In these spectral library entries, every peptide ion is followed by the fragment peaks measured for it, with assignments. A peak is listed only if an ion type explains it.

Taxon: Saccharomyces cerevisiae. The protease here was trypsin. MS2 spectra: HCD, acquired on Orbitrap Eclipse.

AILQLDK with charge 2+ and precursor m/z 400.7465
157.133 92 a2
185.128 20 b2
244.129 2 y2-H2O
262.139 32 y2
298.212 2 b3
355.232 9 ILQ internal
357.176 6 QLD internal
375.223 48 y3
470.258 8 LQLD internal
485.270 12 y4-H2O
486.255 25 y4-NH3
503.280 21 y4
598.352 3 y5-H2O
616.364 100 y5
729.450 5 y6
Confidence: 99%

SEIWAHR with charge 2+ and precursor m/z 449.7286
159.091 10 immonium W
175.118 21 y1
189.086 34 a2
217.081 46 b2
272.176 4 IW-CO internal
276.637 4 y4-NH3++
285.149 5 y4++
295.150 5 y2-NH3
300.171 3 IW internal
312.177 12 y2
330.166 5 b3
341.693 9 y5++
366.189 4 y3-NH3
383.214 43 y3
397.211 3 y6-H2O++
406.209 2 y6++
440.723 2 prec-H2O++
516.244 3 b4
552.264 7 y4-NH3
569.293 100 y4
665.357 2 y5-NH3
682.378 49 y5
811.424 3 y6
Confidence: 99%

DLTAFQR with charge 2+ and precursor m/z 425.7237
158.092 5 y1-NH3
173.091 3 TA internal
175.118 27 y1
191.117 9 AF-CO internal
201.123 97 a2
219.112 4 AF internal
229.117 14 b2
276.133 4 FQ internal
286.150 7 y2-NH3
303.176 8 y2
312.154 9 b3-H2O
330.165 3 b3
416.718 3 prec-H2O++
433.218 4 y3-NH3
450.244 33 y3
504.260 3 y4-NH3
521.281 41 y4
604.313 4 y5-H2O
622.327 100 y5
Confidence: 99%

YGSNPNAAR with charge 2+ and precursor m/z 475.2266
193.097 11 a2
221.091 17 b2
264.647 22 y5++
431.236 8 y4
511.259 8 y5-NH3
528.288 100 y5
642.327 12 y6
729.360 25 y7
786.384 43 y8
Confidence: 99%

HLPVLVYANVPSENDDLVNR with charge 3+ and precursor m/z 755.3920
223.155 4 a2
235.106 3 YA internal
251.148 10 b2
349.148 10 YAN internal
411.745 11 b7++
447.265 9 b4
501.311 7 y4
560.353 8 b5
579.770 35 y10++
616.338 6 y5
659.421 39 b6
822.482 9 b7
845.405 7 y7
893.519 12 b8
974.446 6 y8
1007.563 32 b9
1061.481 15 y9
1106.625 12 b10
1140.527 5 y10-H2O
1141.524 5 y10-H2O 13C
1158.533 100 y10
Confidence: 99%

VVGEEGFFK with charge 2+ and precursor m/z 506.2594
171.148 51 a2
199.143 10 b2
294.181 14 y2
627.317 13 y5
813.375 100 y7
912.444 10 y8
Confidence: 99%